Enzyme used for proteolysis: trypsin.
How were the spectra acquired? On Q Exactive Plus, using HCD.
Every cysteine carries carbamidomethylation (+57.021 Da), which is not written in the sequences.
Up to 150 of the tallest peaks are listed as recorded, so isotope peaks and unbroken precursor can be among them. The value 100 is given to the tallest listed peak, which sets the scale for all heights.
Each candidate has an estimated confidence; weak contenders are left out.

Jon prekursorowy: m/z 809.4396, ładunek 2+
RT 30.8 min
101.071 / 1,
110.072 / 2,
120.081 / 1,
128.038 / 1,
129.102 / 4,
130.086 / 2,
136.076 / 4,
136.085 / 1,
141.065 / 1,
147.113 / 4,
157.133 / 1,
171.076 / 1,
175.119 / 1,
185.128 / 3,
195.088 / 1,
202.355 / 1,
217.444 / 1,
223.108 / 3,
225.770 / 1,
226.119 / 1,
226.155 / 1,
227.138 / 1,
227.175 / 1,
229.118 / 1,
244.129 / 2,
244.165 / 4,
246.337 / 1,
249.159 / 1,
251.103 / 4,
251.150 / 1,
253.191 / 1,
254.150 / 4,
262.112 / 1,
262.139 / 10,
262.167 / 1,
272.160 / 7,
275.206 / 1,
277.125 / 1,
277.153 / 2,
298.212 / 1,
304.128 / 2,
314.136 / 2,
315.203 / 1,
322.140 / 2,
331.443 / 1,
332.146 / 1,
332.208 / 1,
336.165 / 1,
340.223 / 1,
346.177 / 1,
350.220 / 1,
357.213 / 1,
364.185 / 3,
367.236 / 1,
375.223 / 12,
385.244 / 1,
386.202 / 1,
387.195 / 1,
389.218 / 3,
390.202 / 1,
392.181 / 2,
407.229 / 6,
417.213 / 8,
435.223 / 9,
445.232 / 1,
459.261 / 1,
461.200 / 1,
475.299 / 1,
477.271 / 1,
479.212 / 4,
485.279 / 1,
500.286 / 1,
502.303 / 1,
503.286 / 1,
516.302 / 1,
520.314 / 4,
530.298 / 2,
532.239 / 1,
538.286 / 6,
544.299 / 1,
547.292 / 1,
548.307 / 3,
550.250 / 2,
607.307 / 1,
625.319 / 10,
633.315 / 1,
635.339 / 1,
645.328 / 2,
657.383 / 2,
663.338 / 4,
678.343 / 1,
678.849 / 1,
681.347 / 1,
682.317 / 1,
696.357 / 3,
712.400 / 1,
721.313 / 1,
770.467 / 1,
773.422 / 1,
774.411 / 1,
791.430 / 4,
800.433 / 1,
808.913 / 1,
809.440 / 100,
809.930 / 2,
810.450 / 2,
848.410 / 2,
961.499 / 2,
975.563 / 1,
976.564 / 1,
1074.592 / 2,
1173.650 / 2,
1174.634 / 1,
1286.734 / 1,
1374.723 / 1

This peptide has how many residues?
The peptide has 17 residues.

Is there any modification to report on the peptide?
No modification to report.

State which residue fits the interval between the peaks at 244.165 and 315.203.
The observed gap, 71.038, agrees with the residue mass of alanine (A), 71.037.

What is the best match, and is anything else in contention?
HGHLVILGASSGSSAPK, probability 0.99

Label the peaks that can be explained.
- 110.072: Imm-H
- 129.102: y1-H2O
- 130.086: y1-NH3
- 147.113: y1
- 195.088: b2
- 226.155: y2-H2O
- 227.138: y2-NH3
- 244.165: y2
- 314.136: b3-H2O
- 315.203: y3
- 332.146: b3
- 387.195: y9-H2O 2+
- 445.232: b4
- 516.302: a5
- 544.299: b5
- 633.315: y7
- 657.383: b6
- 678.849: b15-H2O 2+
- 712.400: y15 2+
- 770.467: b7
- 800.433: prec-H2O 2+
- 809.440: prec 2+
- 848.410: y10
- 961.499: y11
- 1173.650: y13
- 1286.734: y14
- 1374.723: b15